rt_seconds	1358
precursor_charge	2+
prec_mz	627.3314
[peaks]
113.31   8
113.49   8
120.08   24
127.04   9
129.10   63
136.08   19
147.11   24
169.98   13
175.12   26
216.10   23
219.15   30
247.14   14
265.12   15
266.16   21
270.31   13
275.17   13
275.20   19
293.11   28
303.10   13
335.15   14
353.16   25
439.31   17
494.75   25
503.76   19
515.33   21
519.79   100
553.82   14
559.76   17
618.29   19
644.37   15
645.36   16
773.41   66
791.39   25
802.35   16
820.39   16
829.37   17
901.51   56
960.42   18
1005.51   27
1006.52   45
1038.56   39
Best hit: SQHKEELGAVR
P(correct): 99%
Precursor mass error: -3.3 ppm; Bond coverage: 6 of 10; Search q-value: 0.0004; Organism: Homo sapiens; Precursor neutral mass: 1252.648 Da
Fragment matches:
  175.12 y1
  515.33 y5
  644.37 y6
  773.41 y7
  901.51 y8
  1038.56 y9
  519.79 y9++
  216.10 b2
  353.16 b3
  335.15 b3-H2O

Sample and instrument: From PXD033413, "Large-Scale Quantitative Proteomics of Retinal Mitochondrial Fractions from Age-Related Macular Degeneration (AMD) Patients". Organism: Homo sapiens. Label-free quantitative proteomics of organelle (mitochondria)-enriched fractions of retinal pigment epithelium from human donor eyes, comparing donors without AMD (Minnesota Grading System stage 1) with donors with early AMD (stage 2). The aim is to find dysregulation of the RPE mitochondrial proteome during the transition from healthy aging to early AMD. Recorded for this sample: material: retinal pigment epithelium, organelle-enriched fraction; clinical group: early AMD (Minnesota Grading System stage 2). Proteolysis was carried out with trypsin. Instrument of acquisition: Orbitrap Fusion Lumos.